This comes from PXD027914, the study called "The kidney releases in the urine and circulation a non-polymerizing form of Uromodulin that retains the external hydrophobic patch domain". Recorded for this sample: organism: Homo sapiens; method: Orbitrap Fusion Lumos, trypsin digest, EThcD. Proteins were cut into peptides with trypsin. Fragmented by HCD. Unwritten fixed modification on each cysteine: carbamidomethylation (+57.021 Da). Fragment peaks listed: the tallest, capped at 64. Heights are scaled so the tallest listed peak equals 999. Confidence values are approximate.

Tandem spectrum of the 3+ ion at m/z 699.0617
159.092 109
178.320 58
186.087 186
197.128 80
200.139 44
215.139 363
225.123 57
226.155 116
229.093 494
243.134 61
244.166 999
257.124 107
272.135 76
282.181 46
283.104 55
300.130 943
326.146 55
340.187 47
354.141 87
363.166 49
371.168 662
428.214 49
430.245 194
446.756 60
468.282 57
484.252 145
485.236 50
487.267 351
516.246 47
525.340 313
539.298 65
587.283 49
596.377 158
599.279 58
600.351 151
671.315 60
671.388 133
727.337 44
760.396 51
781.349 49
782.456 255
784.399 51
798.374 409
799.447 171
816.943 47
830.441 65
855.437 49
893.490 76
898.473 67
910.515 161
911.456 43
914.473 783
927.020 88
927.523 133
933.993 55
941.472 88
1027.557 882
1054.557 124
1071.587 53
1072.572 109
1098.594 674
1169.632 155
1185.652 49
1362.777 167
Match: EIGSFAKPELIQWAPALPK, almost certain, 99%
Mods: none; Theoretical neutral mass: 2094.1514 Da; Bond coverage: 9 of 18; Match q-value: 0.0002; Measured neutral mass: 2094.163 Da; Order taken from the database: E1-I2, G3-K7, E9-L10, P15-L17, P18-K19
Peak assignments: 244.166 (y2+), 215.139 (a2+), 525.340 (y5+), 782.456 (y7+), 1362.777 (y12+), 910.515 (y8+), 596.377 (y6+), 927.523 (y17++ iso1), 1054.557 (b10-H2O+), 226.155 (y2-H2O+), 159.092 (immonium W), 1072.572 (b10+), 927.020 (y17++), 941.472 (b9-H2O+), 893.490 (y8-NH3+), 830.441 (b8+), 243.134 (b2+), 225.123 (b2-H2O+), 468.282 (KPEL internal), 587.283 (b6-H2O+), 1185.652 (b11+), 363.166 (GSFA internal), 340.187 (PEL internal), 516.246 (b5-H2O+), 282.181 (PAL internal)